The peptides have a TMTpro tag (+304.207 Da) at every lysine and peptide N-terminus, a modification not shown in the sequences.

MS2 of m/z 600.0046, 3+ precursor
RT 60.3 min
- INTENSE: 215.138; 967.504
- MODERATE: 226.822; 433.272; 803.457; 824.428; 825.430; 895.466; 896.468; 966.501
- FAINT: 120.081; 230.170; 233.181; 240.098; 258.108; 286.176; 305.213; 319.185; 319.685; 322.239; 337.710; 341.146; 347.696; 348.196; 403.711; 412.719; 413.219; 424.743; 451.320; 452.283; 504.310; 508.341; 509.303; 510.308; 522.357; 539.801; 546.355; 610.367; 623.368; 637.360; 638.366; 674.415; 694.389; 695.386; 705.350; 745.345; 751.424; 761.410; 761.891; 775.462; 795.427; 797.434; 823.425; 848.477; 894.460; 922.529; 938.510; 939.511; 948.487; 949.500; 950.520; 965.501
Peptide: QLQEFPGADGK
Certainty: 0.99
Competing matches: n/a
Mods: only the fixed ones
Chemical formula: C68[13C]14H130N16[15N]4O24
Theoretical neutral mass: 1796.9918 Da
Precursor error: +0.1 ppm
Share of listed intensity explained: 20%
Bond coverage: 9 of 10
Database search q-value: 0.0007
From protein: histidine kinase (torS, Q6MQG9)
Order not fixed by the main ion series: G7-A8
Marked peaks:
120.081  immonium F
305.213  intact tag
424.743  y6^2
433.272  b1
451.320  y1
508.341  y2
546.355  b2
623.368  y3
674.415  b3
751.424  y5
775.462  a4
803.457  b4
848.477  y6
922.529  a5
950.520  b5

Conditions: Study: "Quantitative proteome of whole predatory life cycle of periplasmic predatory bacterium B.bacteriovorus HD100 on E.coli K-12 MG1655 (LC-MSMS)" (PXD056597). The material is from Bdellovibrio bacteriovorus HD100. The digesting enzyme was trypsin. The instrument in this experiment was Orbitrap Fusion Lumos.